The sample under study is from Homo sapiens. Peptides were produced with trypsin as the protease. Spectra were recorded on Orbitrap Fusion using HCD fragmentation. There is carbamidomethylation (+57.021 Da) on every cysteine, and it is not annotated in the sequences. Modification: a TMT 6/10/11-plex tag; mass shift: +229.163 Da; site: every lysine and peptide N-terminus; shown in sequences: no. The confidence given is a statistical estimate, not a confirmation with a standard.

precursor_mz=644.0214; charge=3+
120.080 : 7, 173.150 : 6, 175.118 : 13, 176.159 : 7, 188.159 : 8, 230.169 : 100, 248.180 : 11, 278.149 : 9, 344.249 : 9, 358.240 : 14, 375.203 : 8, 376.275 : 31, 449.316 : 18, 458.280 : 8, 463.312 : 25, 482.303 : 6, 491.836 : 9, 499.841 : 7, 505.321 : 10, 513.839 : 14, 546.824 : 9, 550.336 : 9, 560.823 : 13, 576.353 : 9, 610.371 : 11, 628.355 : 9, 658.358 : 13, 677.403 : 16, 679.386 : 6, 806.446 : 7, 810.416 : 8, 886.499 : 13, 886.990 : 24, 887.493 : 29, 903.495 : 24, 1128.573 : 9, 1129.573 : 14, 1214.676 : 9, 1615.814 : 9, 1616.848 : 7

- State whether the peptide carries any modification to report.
  Negative.

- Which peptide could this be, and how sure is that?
  FKEGAEMESSK [confident]

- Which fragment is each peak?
  120.080 immonium F, 230.169 cleaved tag, 376.275 y1, 463.312 y2, 550.336 y3, 560.823 b6^2, 679.386 y4, 810.416 y5

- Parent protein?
  Nucleotide exchange factor SIL1 (SIL1, Q9H173), residues 138 to 148.

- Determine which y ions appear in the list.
  y1, y2, y3, y4 and y5.